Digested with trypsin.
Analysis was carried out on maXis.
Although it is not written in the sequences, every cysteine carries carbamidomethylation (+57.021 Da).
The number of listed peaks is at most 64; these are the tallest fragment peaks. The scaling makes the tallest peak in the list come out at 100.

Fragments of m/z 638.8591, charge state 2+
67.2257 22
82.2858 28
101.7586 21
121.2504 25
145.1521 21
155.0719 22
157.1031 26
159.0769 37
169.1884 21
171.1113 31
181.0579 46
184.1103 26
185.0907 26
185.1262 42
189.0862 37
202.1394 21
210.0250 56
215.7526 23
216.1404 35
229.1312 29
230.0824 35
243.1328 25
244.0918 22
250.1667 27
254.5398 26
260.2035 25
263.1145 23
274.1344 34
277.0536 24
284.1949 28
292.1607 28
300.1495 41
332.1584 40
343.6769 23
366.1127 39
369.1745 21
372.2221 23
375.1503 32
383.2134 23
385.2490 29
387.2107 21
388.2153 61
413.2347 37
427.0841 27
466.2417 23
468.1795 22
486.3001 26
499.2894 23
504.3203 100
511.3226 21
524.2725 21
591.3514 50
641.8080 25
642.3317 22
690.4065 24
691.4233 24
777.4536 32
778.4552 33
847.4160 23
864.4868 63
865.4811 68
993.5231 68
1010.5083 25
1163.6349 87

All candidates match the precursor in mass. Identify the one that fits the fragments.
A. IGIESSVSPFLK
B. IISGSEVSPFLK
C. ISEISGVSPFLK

Final answer: A, IGIESSVSPFLK.

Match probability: 99%
Peaks accounted for: y4+ = 504.3203 | y5+ = 591.3514 | y6+ = 690.4065 | y7+ = 777.4536 | y8+ = 864.4868 | y9+ = 993.5231 | y11+ = 1163.6349 | b2+ = 171.1113 | b3+ = 284.1949 | b4+ = 413.2347 | SPF internal = 332.1584